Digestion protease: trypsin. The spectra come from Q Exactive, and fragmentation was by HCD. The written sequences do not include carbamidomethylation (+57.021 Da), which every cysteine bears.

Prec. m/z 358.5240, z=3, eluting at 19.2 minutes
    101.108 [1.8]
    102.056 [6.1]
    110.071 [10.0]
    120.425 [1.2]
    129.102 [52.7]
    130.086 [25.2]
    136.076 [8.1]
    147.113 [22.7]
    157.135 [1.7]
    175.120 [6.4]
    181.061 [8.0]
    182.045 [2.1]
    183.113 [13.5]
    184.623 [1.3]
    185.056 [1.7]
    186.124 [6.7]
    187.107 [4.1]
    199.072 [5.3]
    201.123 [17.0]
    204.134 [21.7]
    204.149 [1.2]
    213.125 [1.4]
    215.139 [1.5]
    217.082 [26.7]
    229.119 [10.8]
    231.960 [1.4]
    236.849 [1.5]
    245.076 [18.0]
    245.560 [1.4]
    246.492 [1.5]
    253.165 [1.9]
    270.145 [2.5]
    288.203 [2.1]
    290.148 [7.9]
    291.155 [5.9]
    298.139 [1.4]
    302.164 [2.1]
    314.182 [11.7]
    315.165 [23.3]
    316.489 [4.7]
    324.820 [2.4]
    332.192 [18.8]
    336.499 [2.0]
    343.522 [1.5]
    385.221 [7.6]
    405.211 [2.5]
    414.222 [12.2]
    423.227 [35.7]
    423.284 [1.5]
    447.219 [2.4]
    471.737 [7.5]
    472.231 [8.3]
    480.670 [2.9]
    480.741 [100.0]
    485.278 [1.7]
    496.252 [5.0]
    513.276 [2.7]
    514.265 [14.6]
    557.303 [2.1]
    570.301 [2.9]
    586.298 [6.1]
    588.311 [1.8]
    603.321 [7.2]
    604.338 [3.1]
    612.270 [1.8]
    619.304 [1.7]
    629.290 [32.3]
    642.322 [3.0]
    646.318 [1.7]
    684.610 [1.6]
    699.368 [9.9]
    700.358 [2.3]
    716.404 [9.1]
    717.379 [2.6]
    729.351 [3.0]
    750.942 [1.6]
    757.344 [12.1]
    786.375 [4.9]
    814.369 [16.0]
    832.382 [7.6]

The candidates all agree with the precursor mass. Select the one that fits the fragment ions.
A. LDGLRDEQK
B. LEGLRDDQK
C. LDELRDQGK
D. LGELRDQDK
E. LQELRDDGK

C, that is, LDELRDQGK. b and y ion matches: 4 for A, 2 for B, 10 for C, 2 for D and 3 for E.

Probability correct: 99%
Fragment matches:
101.108,K immonium
102.056,E immonium
129.102,y1-18
130.086,y1-17
147.113,y1
186.124,y2-18
187.107,y2-17
201.123,a2
204.134,y2
217.082,internal-DE-28
229.119,b2
245.076,internal-DE
302.164,y5^2
314.182,y3-18
315.165,y3-17
332.192,y3
385.221,internal-LRD
414.222,y7-18^2
423.227,y7^2
447.219,y4
471.737,y8-18^2
472.231,y8-17^2
480.741,y8^2
513.276,internal-LRDQ
514.265,internal-DELR
586.298,y5-17
603.321,y5
716.404,y6